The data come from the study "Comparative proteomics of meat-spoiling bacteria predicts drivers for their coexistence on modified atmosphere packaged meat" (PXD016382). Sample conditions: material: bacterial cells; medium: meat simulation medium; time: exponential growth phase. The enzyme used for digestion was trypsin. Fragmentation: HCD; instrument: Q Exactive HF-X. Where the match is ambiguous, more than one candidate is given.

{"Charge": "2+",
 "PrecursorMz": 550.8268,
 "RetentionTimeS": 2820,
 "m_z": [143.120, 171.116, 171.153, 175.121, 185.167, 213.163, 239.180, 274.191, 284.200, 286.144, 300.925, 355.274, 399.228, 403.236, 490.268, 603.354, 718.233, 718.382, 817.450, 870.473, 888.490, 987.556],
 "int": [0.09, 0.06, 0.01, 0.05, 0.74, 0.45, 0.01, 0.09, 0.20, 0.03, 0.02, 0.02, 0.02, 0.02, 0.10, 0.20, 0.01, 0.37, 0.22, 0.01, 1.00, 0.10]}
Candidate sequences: {"IVAVDLSEVR": "firm, 99%"}
PTMs: none
Chemical formula: C48H85N13O16
Precursor error: +13.9 ppm
Observed mass: 1099.639 Da
Residues whose order the peaks leave open: none
Peak annotations:
143.120	internal-VA-CO
171.116	internal-VA
175.121	y(1)+
185.167	a(2)+
213.163	b(2)+
274.191	y(2)+
284.200	b(3)+
286.144	internal-AVD
399.228	internal-AVDL
403.236	y(3)+
490.268	y(4)+
603.354	y(5)+
718.382	y(6)+
817.450	y(7)+
870.473	y(8)-H2O+
888.490	y(8)+
987.556	y(9)+